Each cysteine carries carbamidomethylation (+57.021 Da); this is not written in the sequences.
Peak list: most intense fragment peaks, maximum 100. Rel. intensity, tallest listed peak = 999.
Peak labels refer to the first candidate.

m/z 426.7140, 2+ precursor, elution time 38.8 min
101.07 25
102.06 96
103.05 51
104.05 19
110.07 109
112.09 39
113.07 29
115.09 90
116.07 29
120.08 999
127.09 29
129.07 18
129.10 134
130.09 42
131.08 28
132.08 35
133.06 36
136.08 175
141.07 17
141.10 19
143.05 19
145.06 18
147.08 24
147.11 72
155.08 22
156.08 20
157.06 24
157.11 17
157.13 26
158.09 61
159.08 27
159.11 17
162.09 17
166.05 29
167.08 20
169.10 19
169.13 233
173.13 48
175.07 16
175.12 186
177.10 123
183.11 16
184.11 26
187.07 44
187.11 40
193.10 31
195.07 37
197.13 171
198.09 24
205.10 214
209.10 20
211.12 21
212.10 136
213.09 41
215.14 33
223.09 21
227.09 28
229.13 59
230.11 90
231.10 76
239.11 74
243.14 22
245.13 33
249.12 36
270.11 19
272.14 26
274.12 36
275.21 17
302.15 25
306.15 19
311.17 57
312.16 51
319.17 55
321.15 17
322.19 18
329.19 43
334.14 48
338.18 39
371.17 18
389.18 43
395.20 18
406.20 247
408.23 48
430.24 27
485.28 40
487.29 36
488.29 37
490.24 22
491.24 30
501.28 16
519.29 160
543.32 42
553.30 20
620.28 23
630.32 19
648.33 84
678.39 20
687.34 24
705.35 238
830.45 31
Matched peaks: 102.06 E immonium, 112.09 R-NH3 immonium, 120.08 F immonium, 145.06 internal SG, 157.11 y1-H2O, 158.09 y1-NH3, 159.08 internal GE-CO, 175.12 y1, 177.10 a2, 187.07 internal GE, 205.10 b2, 245.13 y2-NH3, 302.15 y3-NH3, 306.15 a3, 319.17 y3, 334.14 b3, 389.18 y4-NH3, 406.20 y4, 501.28 y5-H2O, 519.29 y5, 630.32 y6-H2O, 648.33 y6, 687.34 y7-H2O, 705.35 y7
Matches: {"FGEISGSR": "99%"}
Theoretical neutral mass: 851.4137 Da
Precursor mass error: -0.3 ppm
Bonds covered: 6 of 7
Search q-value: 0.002
Measured neutral mass: 851.413 Da
Specificity: one end was not made by the enzyme
Residues the ladder does not order: G6-S7

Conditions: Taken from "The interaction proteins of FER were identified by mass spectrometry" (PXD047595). Sample source (organism): Arabidopsis thaliana. Enzymatic digestion was performed using trypsin. MS instrument: Q Exactive Plus | fragmentation: HCD.